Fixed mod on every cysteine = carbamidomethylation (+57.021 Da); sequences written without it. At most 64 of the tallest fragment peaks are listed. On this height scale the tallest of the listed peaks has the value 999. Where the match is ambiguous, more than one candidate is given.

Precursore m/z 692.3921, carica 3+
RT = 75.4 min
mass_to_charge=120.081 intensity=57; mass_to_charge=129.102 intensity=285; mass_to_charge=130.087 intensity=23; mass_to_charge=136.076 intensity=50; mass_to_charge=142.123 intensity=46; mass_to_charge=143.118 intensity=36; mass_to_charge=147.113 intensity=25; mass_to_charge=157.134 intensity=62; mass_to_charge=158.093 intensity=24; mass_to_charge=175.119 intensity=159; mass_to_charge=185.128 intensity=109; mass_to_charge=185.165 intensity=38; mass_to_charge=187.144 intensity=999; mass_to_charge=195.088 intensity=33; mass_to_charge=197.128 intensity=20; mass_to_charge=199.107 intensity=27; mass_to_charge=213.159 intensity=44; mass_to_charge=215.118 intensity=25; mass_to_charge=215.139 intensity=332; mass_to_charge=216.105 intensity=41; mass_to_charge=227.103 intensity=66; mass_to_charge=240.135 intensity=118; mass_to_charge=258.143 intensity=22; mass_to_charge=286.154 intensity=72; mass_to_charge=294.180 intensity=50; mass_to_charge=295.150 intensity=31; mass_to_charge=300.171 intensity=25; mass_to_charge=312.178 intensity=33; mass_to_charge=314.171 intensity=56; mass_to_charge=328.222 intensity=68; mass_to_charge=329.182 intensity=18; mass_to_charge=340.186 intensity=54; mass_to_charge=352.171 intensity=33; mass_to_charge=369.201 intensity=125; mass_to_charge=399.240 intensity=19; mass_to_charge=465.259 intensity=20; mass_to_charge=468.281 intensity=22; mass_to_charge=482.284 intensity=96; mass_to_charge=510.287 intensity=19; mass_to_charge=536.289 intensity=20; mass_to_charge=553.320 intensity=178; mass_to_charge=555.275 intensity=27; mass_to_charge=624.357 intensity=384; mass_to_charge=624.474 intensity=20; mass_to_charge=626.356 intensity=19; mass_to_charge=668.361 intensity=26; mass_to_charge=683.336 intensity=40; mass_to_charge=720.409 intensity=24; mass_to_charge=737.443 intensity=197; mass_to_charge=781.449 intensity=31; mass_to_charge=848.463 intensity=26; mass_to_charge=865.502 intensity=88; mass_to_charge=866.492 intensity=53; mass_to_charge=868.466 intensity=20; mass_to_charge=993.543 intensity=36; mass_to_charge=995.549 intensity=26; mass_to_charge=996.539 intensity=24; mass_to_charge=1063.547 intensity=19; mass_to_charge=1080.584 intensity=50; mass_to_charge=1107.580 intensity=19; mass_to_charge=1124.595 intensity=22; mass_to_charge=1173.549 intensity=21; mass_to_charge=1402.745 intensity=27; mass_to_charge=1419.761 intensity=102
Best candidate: TILAEKPELSQQIAAIGHR (confident, 99%)
PTMs: none; Elemental formula: C91H155N27O28; Precursor error: +0.5 ppm; Matched intensity: 76%; Cleavages seen: 12 of 18; Protein match: Acetate kinase (ackA, B4EZD9); Location: 73-91; Taxon: Proteus mirabilis; Precursor neutral mass: 2074.154 Da
Fragment matches: 157.134 -> int. LA-CO; 158.093 -> y(1)-NH3; 175.119 -> y(1); 185.128 -> int. LA; 187.144 -> a(2); 195.088 -> int. GH; 197.128 -> b(2)-H2O; 199.107 -> int. PE-CO; 215.139 -> b(2); 227.103 -> int. PE; 240.135 -> int. EK-H2O; 258.143 -> int. EK; 295.150 -> y(2)-NH3; 312.178 -> y(2); 314.171 -> int. LAE; 328.222 -> b(3); 329.182 -> int. AEK; 340.186 -> int. PEL; 352.171 -> y(3)-NH3; 369.201 -> y(3); 465.259 -> y(4)-NH3; 468.281 -> int. KPEL; 482.284 -> y(4); 510.287 -> b(5)-H2O; 536.289 -> y(5)-NH3; 553.320 -> y(5); 555.275 -> int. PELSQ; 624.357 -> y(6); 683.336 -> int. PELSQQ; 720.409 -> y(7)-NH3; 737.443 -> y(7); 848.463 -> y(8)-NH3; 865.502 -> y(8); 1080.584 -> y(10); 1402.745 -> y(13)-NH3; 1419.761 -> y(13)

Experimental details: Species listed for the study: Candida albicans and Proteus mirabilis HI4320. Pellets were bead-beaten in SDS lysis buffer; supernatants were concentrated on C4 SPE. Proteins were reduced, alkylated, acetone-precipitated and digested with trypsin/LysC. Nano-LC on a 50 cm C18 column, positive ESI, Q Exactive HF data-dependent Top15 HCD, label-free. Conditions of this sample: strain: HI4320; medium: KBM cell culture medium; treatment: none (unconditioned medium); time: 5 h. Cleaved with trypsin. MS/MS acquired on Q Exactive HF.